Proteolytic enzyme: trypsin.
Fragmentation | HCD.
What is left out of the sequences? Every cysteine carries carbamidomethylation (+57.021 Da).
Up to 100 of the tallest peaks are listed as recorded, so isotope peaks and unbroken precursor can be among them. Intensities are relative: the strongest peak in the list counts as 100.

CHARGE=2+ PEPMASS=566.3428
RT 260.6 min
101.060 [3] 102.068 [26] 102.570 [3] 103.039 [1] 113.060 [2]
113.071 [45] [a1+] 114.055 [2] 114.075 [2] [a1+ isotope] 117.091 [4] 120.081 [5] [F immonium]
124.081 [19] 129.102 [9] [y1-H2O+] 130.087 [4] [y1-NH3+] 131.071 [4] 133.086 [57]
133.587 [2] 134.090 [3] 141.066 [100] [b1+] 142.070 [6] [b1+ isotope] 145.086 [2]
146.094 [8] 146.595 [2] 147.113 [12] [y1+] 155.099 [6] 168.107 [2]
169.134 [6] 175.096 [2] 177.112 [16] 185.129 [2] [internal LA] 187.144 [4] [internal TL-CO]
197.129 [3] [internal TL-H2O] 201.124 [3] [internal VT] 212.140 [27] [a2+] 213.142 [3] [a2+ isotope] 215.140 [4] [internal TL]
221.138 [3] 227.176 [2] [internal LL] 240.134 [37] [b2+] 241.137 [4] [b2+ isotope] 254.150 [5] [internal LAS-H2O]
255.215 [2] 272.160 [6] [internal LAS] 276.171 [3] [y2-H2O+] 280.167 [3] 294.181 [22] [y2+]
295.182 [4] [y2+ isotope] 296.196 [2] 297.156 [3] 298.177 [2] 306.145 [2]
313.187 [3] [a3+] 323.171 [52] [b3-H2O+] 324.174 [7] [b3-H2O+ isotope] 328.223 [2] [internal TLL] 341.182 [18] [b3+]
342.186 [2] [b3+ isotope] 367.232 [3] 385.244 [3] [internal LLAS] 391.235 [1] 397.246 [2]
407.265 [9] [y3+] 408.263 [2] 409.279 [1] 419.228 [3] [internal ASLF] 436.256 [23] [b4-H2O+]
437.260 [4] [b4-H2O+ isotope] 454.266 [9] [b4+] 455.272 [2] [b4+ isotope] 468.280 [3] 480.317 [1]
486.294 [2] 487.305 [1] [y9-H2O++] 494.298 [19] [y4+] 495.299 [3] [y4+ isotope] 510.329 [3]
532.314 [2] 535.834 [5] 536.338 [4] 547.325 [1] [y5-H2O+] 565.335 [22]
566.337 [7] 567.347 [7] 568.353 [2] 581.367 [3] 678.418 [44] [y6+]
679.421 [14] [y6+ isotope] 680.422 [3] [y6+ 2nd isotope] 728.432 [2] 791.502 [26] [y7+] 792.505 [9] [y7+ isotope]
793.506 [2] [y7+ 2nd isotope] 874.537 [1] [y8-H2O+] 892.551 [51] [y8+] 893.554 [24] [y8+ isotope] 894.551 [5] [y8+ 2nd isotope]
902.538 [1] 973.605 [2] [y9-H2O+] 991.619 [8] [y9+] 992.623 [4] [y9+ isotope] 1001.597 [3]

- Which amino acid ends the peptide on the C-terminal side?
  Lysine [K].

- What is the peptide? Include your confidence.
  (+43.01)-PVTLLASLFK
ID confidence: 0.99

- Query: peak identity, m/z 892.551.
  The peak at m/z 892.551 comes from y8+, that is, the last 8 residues (TLLASLFK), charge 1+.

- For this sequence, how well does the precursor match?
  Theoretical m/z 566.3422; mass error +1.0 ppm.

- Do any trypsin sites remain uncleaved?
  None were missed.